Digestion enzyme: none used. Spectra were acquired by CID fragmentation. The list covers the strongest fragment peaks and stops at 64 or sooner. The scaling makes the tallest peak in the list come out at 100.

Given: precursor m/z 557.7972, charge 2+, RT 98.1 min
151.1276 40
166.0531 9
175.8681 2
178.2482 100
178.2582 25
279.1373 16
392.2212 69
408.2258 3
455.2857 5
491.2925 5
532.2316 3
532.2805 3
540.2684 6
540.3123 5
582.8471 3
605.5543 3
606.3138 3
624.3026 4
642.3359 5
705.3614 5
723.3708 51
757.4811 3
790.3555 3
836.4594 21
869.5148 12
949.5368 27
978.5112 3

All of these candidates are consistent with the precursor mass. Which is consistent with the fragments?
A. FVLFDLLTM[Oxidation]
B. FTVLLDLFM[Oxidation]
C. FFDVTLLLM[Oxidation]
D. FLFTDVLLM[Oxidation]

FLFTDVLLM[Oxidation], choice D. The counts of b and y ions that match are 2 for A, 2 for B, 6 for C and 10 for D.

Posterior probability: 0.99
Interpreted peaks:
ion	m/z
y1	166.0531
y2	279.1373
y3	392.2212
y4	491.2925
y5	606.3138
b3	408.2258
b5	624.3026
b6	723.3708
b7	836.4594
b8	949.5368
b6-H2O	705.3614